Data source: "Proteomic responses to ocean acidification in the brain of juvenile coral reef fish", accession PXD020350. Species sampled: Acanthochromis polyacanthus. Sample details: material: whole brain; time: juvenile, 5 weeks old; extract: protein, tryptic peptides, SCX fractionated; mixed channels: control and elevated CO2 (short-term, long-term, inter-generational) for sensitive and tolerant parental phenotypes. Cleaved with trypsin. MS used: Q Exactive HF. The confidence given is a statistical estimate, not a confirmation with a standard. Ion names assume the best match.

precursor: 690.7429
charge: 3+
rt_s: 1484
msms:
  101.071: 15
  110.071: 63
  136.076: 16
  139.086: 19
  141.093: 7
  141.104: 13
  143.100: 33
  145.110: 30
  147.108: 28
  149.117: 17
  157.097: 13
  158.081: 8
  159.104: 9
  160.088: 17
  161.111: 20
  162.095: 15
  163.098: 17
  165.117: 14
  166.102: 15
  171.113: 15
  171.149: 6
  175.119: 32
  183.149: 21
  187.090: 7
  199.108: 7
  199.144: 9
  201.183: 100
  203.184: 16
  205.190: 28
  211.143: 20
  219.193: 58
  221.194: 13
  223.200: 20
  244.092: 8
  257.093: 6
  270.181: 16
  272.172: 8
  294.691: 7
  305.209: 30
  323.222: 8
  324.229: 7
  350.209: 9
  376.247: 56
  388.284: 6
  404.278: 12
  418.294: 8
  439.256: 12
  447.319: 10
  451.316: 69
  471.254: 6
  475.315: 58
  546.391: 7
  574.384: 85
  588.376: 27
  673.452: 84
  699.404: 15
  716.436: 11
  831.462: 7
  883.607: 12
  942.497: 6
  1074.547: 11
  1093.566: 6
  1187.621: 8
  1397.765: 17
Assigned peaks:
451.316	y1
588.376	y2
294.691	y2++
716.436	y3
831.462	y4
1074.547	y6
1187.621	y7
1397.765	y9
376.247	b1
475.315	b2
574.384	b3
673.452	b4
699.404	y3-NH3
350.209	y3-NH3++
942.497	y5-NH3
471.254	y5-H2O++
447.319	a2
546.391	a3
171.149	int(VV-CO)
183.149	int(PI-CO)
199.144	int(VV)
211.143	int(PI)
244.092	int(DQ)
324.229	int(PIL)
439.256	int(PILD)
101.071	Imm-Q
110.071	Imm-H
305.209	cleaved tag
Top hit: [iTRAQ8plex]-AVVVPILDQDQHK[iTRAQ8plex]
P(correct): 99%
Calculated monoisotopic mass: 2069.2094 Da | Matched intensity: 51% | Cleavages seen: 10 of 12 | Observed mass: 2069.207 Da | Stretches of unproven order: P5-I6, D8-Q9